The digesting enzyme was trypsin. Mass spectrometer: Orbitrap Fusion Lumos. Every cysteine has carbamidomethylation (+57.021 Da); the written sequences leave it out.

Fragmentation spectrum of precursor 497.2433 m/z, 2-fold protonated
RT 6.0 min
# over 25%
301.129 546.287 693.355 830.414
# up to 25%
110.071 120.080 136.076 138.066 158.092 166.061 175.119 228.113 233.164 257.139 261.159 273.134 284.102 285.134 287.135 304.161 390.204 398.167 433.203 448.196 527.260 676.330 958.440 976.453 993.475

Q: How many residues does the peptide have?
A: The peptide is 7 residues long.

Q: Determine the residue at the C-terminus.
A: It is arginine (R).

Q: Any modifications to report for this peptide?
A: Nope.

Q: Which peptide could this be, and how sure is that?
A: YHFLEER
Probability: 99%

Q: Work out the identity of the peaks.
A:
- 110.071: immonium H
- 120.080: immonium F
- 136.076: immonium Y
- 158.092: y1-NH3
- 175.119: y1
- 233.164: int(FL-CO)
- 257.139: int(HF-CO)
- 261.159: int(FL)
- 273.134: a2
- 285.134: int(HF)
- 287.135: y2-NH3
- 301.129: b2
- 304.161: y2
- 390.204: int(FLE)
- 433.203: y3
- 448.196: b3
- 527.260: int(HFLE)
- 546.287: y4
- 676.330: y5-NH3
- 693.355: y5
- 830.414: y6
- 993.475: precursor

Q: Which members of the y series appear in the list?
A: y1, y2, y3, y4, y5 and y6.

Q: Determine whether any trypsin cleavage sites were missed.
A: No missed cleavages.

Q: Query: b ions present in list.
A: b2 and b3.

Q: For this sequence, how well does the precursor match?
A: The calculated m/z is 497.2431, so the error is +0.5 ppm.